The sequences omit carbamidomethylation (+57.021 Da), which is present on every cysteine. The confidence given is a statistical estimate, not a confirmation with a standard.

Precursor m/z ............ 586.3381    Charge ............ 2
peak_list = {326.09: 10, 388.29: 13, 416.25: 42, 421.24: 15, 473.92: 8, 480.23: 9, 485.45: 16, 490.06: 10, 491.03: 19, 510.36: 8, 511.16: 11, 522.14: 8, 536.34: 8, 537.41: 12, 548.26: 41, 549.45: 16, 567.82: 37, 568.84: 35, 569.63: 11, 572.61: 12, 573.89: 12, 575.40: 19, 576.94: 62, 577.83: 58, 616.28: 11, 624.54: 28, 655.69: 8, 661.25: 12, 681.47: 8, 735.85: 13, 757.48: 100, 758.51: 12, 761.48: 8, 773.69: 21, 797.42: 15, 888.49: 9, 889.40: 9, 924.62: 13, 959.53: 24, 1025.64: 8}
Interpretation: VIAQVLGQDTK
Estimated confidence: high
Mods: none
Formula: C51H90N14O17
Calculated mass: 1170.6608 Da
Mass error: +0.7 ppm
Bond coverage: 7 of 10
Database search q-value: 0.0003
Taxon: Ceratopteris richardii
Residues whose order the peaks leave open: V1-I2, Q4-V5, Q8-D9
Assignments:
ion	m/z
y(4)	491.03
y(5) +G	548.26
y(6) +L	661.25
y(8) +QV	888.49
y(9) +A	959.53
y(9)++	480.23
b(5)	511.16
b(6) +L	624.54
b(7) +G	681.47
b(9) +QD	924.62
b(10) +T	1025.64
precursor-H2O++	576.94
y(5) iso1	549.45

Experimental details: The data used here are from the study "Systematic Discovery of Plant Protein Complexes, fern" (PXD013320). Origin (species): Ceratopteris richardii. Sample conditions: run type: fraction series; material: frond extract; extract: native extract, size exclusion chromatography. Digest: trypsin. Data acquired on Orbitrap Fusion. Expect fragment mass errors of up to 0.5 m/z.